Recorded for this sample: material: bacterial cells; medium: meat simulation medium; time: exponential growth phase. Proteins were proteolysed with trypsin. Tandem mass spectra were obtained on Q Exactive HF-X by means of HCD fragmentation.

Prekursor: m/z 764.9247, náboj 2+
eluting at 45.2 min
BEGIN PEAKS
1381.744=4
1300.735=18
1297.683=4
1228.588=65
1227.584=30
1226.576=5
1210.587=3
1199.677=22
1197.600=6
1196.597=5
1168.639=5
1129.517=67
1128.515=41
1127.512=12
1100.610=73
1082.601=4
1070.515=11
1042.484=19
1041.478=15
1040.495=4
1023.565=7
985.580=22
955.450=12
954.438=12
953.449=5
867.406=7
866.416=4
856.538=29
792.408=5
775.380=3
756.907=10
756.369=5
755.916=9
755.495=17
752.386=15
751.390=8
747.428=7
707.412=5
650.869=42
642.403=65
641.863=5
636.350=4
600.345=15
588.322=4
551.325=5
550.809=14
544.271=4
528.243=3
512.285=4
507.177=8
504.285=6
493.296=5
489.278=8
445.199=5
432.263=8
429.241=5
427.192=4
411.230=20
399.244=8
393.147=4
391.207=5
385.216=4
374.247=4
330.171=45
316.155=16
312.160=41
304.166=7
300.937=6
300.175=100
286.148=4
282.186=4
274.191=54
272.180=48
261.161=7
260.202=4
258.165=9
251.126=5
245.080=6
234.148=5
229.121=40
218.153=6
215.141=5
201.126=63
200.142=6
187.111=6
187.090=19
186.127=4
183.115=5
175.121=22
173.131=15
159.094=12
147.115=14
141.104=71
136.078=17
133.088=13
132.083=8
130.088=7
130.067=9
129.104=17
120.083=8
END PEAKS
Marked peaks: [(175.121, "y1"), (304.166, "y2"), (432.263, "y3"), (642.403, "y5"), (755.495, "y6"), (856.538, "y7"), (985.580, "y8"), (493.296, "y8++"), (1100.610, "y9"), (550.809, "y9++"), (1199.677, "y10"), (600.345, "y10++"), (1300.735, "y11"), (650.869, "y11++"), (707.412, "y12++"), (229.121, "b2"), (330.171, "b3"), (429.241, "b4"), (544.271, "b5"), (1082.601, "y9-H2O"), (641.863, "y11-H2O++"), (312.160, "b3-H2O"), (411.230, "b4-H2O"), (201.126, "a2"), (755.916, "parent-H2O++"), (316.155, "TVD internal"), (445.199, "TVDE internal")]
Rank 1: DITVDETLPIKER, 0.99
Formula: C66H113N17O24 | Calculated monoisotopic mass: 1527.8144 Da | Error: +13.3 ppm | Explained intensity: 39% | Bond coverage: 11 of 12